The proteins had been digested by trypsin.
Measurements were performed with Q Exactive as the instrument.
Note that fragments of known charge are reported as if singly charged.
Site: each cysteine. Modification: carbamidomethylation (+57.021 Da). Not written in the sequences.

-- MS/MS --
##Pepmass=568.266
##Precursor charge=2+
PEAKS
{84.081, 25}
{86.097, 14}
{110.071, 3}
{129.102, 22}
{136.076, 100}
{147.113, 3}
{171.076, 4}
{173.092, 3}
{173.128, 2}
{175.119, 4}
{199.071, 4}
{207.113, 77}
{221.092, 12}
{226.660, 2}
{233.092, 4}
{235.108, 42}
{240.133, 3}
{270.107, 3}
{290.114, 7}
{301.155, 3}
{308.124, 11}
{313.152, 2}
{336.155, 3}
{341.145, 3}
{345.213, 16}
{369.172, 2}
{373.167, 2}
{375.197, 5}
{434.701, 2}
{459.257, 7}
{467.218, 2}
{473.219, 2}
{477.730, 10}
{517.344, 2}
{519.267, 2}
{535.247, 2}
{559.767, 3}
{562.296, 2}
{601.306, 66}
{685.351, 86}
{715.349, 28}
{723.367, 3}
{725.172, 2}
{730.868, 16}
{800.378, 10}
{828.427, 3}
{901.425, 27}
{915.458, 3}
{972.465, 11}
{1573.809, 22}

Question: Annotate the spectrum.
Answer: 136.076: Imm-Y | 685.351: y6 | 207.113: a2 | 235.108: b2 | 901.425: y8 | 84.081: Imm-K-NH3 | 129.102: y1-H2O | 345.213: y3 | 972.465: y9 | 477.730: y9-H2O(2+) | 800.378: y7 | 459.257: y4 | 173.092: int. AT | 147.113: y1 | 341.145: int. PEN | 336.155: b3 | 313.152: int. NPT

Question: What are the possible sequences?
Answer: YATDPENPTK
Match probability: 0.99

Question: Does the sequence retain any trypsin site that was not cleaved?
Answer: There are none.

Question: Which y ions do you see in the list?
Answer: y1, y3, y4, y6, y7, y8 and y9.

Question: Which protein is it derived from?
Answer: Large ribosomal subunit protein uL22 (NEMVEDRAFT_v1g162224, A7RSF0), residues 4 to 13.

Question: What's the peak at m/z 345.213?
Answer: m/z 345.213 is labelled y3, which refers to the last 3 residues (PTK), charge 1+.